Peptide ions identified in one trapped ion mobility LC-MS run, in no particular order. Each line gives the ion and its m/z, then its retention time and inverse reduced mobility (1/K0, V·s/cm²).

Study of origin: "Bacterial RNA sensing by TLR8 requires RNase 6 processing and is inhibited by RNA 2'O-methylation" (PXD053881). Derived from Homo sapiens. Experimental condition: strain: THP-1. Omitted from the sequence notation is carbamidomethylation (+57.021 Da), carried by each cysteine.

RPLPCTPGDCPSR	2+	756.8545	14.0	0.987
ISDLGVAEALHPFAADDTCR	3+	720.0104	72.2	0.870
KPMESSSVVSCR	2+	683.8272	9.0	0.958
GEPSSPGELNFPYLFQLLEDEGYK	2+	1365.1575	95.0	1.350
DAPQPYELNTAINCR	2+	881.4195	53.4	1.074
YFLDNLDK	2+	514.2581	54.1	0.860
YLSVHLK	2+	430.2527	21.8	0.799
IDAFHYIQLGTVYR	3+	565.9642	74.3	0.813
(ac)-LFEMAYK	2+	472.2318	72.4	0.773
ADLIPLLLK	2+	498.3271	82.0	0.835
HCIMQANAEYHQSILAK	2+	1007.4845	31.8	1.136
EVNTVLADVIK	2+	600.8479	65.9	0.907
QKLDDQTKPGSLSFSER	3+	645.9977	27.2	0.855
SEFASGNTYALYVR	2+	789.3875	57.1	1.016
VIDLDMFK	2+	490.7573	71.2	0.816
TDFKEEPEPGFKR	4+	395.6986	20.4	0.737
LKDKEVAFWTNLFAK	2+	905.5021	75.4	1.149
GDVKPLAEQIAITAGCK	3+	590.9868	54.3	0.906
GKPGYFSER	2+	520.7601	9.4	0.853
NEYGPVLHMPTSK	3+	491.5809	39.4	0.798
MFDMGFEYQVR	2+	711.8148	72.5	0.972
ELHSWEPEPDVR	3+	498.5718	35.0	0.807
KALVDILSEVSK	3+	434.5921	66.9	0.755
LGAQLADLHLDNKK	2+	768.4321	38.3	1.072
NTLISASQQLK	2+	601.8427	33.8	0.939
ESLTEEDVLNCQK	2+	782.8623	41.2	1.019
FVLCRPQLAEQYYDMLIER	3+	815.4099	84.3	0.942
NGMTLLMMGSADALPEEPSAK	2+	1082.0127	80.1	1.204
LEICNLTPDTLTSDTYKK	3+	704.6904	64.5	0.937
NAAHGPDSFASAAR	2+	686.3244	12.9	0.950
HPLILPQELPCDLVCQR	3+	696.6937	72.5	0.862
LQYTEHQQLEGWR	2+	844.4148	37.3	1.053
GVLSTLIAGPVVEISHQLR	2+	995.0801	86.6	1.261
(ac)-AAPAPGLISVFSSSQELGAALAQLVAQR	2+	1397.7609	95.5	1.542
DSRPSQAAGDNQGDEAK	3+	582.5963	5.9	0.802
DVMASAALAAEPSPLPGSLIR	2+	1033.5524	82.9	1.207
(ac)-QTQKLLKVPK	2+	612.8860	12.4	0.977
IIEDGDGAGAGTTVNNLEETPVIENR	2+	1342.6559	63.4	1.316
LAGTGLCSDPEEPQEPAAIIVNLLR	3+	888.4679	92.5	0.985
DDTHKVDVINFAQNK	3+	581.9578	37.0	0.806
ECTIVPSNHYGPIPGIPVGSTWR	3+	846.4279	74.7	0.929
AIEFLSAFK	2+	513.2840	74.3	0.838
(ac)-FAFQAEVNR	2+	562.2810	62.7	0.881
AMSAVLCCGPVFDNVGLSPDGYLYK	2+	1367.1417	85.7	1.357
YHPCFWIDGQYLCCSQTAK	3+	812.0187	68.8	0.921
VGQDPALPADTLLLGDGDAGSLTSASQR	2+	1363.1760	80.1	1.370
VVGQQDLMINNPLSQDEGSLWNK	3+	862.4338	81.5	0.956
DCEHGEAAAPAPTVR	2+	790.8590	13.1	1.007
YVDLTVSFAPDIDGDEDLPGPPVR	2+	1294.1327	86.0	1.319
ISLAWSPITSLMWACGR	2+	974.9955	92.0	1.144
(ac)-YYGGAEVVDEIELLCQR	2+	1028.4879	91.5	1.174
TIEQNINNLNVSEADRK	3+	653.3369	39.5	0.902
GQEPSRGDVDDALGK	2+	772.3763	18.1	1.004
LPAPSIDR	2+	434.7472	25.1	0.775
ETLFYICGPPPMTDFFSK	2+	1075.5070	90.2	1.213
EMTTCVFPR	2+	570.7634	39.0	0.877
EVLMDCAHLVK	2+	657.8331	40.2	0.989
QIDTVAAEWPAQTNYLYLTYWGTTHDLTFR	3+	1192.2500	90.4	1.137
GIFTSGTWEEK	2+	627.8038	51.4	0.918
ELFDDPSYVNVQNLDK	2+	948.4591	72.3	1.122
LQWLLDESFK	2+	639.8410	79.0	0.934
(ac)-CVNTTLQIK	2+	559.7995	48.9	0.904
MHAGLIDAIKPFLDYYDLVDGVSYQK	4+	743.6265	91.4	0.869
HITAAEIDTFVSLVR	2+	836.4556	80.1	1.095
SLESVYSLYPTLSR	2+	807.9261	74.4	1.032
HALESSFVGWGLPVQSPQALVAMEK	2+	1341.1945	85.0	1.355
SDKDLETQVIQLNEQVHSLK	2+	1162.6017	67.2	1.353